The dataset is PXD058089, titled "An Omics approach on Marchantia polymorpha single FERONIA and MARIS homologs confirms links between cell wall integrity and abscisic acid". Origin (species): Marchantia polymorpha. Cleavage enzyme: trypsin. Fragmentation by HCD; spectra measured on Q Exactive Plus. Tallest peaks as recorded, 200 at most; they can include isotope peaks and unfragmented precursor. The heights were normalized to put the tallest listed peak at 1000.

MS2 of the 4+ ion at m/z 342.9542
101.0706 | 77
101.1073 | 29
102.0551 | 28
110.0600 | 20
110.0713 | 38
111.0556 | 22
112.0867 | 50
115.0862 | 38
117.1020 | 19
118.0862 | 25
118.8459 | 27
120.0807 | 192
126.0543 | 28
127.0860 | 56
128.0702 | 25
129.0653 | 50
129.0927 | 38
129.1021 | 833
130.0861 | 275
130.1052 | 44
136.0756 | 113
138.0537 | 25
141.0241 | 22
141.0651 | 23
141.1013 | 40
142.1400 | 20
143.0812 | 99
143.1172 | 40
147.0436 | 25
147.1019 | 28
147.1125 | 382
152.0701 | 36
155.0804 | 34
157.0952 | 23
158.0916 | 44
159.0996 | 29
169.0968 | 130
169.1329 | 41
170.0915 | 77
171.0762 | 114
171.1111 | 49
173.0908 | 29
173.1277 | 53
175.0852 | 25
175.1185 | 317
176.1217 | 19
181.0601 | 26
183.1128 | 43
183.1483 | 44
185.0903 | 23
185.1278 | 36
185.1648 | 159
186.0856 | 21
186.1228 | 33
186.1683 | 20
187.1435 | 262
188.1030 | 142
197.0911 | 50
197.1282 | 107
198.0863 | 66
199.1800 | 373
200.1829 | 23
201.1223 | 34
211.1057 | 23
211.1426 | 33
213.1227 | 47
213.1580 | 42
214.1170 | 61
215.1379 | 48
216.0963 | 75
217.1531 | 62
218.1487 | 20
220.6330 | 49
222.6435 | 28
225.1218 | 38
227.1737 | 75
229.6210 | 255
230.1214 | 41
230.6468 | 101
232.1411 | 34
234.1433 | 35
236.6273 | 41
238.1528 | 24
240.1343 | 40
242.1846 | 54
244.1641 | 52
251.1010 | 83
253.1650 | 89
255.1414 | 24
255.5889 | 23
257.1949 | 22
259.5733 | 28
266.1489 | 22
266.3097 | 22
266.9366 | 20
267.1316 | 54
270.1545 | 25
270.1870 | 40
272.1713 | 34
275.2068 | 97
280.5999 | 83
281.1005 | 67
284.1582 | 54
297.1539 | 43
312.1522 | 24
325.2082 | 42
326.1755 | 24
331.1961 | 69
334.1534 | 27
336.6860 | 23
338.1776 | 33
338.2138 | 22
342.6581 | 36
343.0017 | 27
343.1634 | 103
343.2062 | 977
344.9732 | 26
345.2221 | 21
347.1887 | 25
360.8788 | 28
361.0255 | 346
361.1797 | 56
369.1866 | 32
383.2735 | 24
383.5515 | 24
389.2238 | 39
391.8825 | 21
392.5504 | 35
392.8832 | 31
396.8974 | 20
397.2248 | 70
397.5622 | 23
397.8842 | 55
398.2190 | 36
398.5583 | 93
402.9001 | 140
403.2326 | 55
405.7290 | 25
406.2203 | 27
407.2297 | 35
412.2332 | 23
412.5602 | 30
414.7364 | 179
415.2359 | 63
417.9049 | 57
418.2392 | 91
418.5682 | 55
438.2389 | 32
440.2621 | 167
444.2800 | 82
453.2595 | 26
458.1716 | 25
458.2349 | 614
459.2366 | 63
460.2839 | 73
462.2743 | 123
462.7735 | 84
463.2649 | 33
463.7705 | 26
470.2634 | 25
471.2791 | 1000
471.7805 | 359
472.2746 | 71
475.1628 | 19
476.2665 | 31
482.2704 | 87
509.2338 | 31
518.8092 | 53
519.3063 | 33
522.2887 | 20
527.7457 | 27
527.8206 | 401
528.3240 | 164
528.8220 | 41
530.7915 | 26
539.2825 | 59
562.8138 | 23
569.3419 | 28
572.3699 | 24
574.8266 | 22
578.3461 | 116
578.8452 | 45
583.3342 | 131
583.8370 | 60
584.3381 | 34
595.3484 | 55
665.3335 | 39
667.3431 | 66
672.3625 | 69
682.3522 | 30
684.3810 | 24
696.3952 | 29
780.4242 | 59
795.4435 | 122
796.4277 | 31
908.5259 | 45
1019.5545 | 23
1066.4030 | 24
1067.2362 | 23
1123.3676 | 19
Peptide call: VNTLIRPDGQKK (confidence 0.99)
Formula: C59H105N19O18
Precursor error: -0.6 ppm
Share of listed intensity explained: 34%
Cleavages seen: 8 of 11
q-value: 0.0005
Measured neutral mass: 1367.788 Da
Order not shown by the fragments: V1-N2, P7-D8, G9-Q10
Fragment matches: 101.0706 [Q immonium], 101.1073 [K immonium], 112.0867 [R-NH3 immonium], 129.1021 [y1-H2O], 130.0861 [y1-NH3], 130.1052 [y1-H2O M+1], 147.1125 [y1], 186.1228 [a2], 197.0911 [b2-NH3], 214.1170 [b2], 230.6468 [y4++], 257.1949 [y2-H2O], 275.2068 [y2], 297.1539 [b3-H2O], 336.6860 [y6++], 369.1866 [internal-RPD], 383.2735 [internal-LIR], 405.7290 [y7-H2O++], 406.2203 [y7-NH3++], 414.7364 [y7++], 415.2359 [y7++ M+1], 460.2839 [y4], 462.2743 [y8-H2O++], 462.7735 [y8-H2O++ M+1], 471.2791 [y8++], 471.7805 [y8++ M+1], 482.2704 [internal-IRPD], 518.8092 [y9-H2O++], 519.3063 [y9-H2O++ M+1], 527.8206 [y9++], 528.3240 [y9++ M+1], 528.8220 [y9++ M+2], 539.2825 [b10-NH3++], 569.3419 [y10-H2O++], 578.3461 [y10++], 578.8452 [y10++ M+1], 672.3625 [y6]